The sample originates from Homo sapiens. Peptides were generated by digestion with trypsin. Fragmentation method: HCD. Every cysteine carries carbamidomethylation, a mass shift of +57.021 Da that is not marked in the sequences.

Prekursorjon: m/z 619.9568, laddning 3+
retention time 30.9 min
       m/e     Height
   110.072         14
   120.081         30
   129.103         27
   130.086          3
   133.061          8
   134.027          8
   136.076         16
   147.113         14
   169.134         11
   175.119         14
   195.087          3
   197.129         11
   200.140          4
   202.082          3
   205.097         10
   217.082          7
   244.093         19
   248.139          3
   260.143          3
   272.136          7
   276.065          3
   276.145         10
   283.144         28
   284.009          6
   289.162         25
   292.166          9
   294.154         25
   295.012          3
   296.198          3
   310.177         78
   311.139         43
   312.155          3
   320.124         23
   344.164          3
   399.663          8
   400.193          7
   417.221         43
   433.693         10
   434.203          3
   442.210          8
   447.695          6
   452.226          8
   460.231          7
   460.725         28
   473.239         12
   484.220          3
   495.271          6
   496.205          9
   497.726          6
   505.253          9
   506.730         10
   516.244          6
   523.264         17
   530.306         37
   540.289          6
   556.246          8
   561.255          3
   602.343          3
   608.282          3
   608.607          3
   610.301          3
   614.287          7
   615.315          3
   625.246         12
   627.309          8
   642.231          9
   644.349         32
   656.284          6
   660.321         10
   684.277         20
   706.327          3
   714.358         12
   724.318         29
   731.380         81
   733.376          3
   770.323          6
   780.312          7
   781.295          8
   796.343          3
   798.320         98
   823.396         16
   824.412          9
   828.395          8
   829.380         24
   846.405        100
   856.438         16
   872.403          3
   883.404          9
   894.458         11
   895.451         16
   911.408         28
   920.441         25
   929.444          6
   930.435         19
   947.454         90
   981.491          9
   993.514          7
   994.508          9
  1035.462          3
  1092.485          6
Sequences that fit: {"GVHGTACN[Deamidated]LTDSNLQNR": "99%"}
Molecular formula: C73H120N26O29S; Mass error: +2.7 ppm; Protein: Cas scaffolding protein family member 4 (CASS4, Q9NQ75); Protein positions: 499-515; Species: Homo sapiens; Observed mass: 1856.849 Da
Peak assignments:
mz,ion
846.41,y7
798.32,b8
947.45,y8
731.38,y6
417.22,y3
530.31,y4
644.35,y5
911.41,b9
129.10,a2
294.15,b3
289.16,y2
829.38,y7-NH3
930.44,y8-NH3
523.26,b6
175.12,y1
110.07,immonium H
714.36,y6-NH3
276.15,b3-H2O
506.73,b10++
505.25,b6-H2O
883.40,a9
828.40,y7-H2O
781.30,b8-NH3
452.23,b5
399.66,b8++
400.19,y3-NH3
217.08,int(TD)
780.31,b8-H2O
272.14,y2-NH3
770.32,a8
929.44,y8-H2O
447.70,b9-NH3++
497.73,b10-H2O++
495.27,a6
202.08,int(SN)
276.07,int(CN[Deamidated])
195.09,int(HG)